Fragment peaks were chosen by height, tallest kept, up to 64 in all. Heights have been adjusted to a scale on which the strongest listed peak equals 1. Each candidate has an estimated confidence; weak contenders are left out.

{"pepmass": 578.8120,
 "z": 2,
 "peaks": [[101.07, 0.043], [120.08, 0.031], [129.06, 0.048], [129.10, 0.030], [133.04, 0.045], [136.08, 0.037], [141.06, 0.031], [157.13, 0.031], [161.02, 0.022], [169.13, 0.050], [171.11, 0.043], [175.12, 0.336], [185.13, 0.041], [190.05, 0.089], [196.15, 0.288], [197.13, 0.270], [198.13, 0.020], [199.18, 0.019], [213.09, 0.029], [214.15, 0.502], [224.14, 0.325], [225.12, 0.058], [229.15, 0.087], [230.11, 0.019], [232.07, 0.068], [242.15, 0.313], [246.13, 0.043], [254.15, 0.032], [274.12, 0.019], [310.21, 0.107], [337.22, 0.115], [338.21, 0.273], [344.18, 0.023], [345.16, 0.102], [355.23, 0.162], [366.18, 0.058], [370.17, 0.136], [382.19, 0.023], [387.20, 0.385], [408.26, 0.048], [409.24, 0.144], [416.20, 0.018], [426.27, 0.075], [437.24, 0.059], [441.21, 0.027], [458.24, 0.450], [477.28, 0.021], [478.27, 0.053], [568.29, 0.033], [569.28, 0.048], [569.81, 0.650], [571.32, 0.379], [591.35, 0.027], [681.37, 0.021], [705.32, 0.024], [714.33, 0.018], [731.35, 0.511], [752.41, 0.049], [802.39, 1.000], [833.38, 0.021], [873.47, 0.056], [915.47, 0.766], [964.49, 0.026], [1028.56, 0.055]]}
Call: QLIAC[+57.0215]LAPDR - secure, 99%
Modified residues: carbamidomethylation on C5; Error: +2.1 ppm; Bond coverage: 8 of 9; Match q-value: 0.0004; Neutral mass: 1155.609 Da; Order not shown by the fragments: P8-D9
Peak identities: y1 +R 175.12; y3 +PD 387.20; y4 +A 458.24; y5 +L 571.32; y6 +C[+57.0215] 731.35; y6^2 366.18; y7 +A 802.39; y8 +I 915.47; y9 +L 1028.56; b2 +QL 242.15; b3 +I 355.23; b4 +A 426.27; y3-NH3 370.17; y4-NH3 441.21; y6-NH3 714.33; b2-H2O 224.14; b2-NH3 225.12; b3-H2O 337.22; b3-NH3 338.21; b4-H2O 408.26; b4-NH3 409.24; b5-H2O 568.29; b5-NH3 569.28; b6-H2O 681.37; b7-H2O 752.41; b9-H2O 964.49; a1 101.07; a2 214.15; precursor-H2O^2 569.81; IA-CO internal 157.13; IA internal 185.13; PD internal 213.09; AC[+57.0215] internal 232.07; IAC[+57.0215] internal 345.16; AC[+57.0215]LA internal 416.20

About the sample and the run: The study covers Homo sapiens and Burkholderia thailandensis. The sample: extract: total lysate (input); fraction: gel band 10. The protease used was trypsin. The data come from Q Exactive.